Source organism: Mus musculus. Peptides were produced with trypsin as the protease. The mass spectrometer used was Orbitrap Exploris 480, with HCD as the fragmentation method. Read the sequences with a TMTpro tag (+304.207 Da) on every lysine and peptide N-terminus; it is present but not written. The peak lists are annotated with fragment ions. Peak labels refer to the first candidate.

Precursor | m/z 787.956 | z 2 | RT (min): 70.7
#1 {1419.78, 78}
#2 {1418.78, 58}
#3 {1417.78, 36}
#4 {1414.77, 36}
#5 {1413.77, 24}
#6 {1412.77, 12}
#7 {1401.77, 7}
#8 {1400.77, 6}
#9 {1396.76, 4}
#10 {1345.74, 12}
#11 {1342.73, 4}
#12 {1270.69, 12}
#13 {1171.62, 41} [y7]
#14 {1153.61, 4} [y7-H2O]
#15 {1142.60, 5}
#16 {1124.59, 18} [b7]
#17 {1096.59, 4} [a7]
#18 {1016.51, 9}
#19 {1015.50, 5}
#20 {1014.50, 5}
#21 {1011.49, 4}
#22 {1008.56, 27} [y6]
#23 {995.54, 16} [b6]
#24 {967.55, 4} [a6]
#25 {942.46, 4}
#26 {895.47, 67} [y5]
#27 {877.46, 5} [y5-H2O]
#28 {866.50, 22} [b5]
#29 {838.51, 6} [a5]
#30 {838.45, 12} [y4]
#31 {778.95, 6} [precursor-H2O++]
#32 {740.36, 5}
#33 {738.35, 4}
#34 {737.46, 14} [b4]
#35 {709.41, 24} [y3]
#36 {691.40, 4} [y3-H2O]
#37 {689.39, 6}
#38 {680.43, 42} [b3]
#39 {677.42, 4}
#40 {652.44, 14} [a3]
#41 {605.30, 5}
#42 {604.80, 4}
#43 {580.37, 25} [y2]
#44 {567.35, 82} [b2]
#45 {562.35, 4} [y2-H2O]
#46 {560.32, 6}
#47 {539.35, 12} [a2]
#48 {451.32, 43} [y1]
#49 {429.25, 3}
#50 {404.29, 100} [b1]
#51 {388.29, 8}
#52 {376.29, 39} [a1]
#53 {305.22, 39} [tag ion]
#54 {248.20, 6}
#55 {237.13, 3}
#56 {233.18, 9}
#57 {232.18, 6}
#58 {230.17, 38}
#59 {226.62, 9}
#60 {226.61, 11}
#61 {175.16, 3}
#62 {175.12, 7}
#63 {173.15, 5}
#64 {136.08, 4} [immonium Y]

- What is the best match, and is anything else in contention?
  VYIGEEEK (secure, 99%)

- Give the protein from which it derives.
  Phosphatidylinositol 5-phosphate 4-kinase type-2 gamma (Pip4k2c, Q91XU3), residues 252 to 259.

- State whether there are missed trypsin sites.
  There are none.

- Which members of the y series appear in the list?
  y1, y2, y3, y4, y5, y6 and y7.